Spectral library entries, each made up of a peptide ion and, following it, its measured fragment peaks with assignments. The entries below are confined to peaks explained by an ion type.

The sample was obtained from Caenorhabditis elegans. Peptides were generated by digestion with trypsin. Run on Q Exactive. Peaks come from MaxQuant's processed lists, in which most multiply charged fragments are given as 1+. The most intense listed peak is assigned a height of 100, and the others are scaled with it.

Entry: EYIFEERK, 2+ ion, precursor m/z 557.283
[147.113,19] y1;
[265.118,68] a2;
[275.102,7] b2-H2O;
[277.120,4] int FE;
[293.112,27] b2;
[354.686,7] y5++;
[388.188,7] b3-H2O;
[411.228,5] y6++;
[432.257,14] y3;
[561.299,33] y4;
[708.367,100] y5;
[821.451,27] y6
Confidence: confident

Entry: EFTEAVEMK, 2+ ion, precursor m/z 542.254
[147.113,100] y1;
[249.123,70] a2;
[259.109,9] b2-H2O;
[278.152,74] y2;
[300.156,9] int EAV;
[302.132,12] int TEA;
[360.155,14] b3-H2O;
[389.185,31] y3-H2O;
[407.195,31] y3;
[489.199,8] b4-H2O;
[506.264,8] y4;
[577.301,69] y5;
[688.330,11] y6-H2O;
[706.344,33] y6;
[807.390,65] y7
Confidence: confident

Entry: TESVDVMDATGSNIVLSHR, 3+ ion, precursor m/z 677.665
[159.077,7] int TG;
[159.112,48] int SV-CO;
[175.118,47] y1;
[187.107,37] int SV;
[203.103,100] a2;
[231.097,85] b2;
[300.118,15] b3-H2O;
[302.133,29] int SVD;
[312.180,11] y2;
[318.131,15] b3;
[399.211,20] y3;
[512.295,50] y4;
[611.361,33] y5;
[965.520,17] y9-NH3;
[982.545,57] y9;
[1083.584,24] y10;
[1269.646,14] y12
Confidence: confident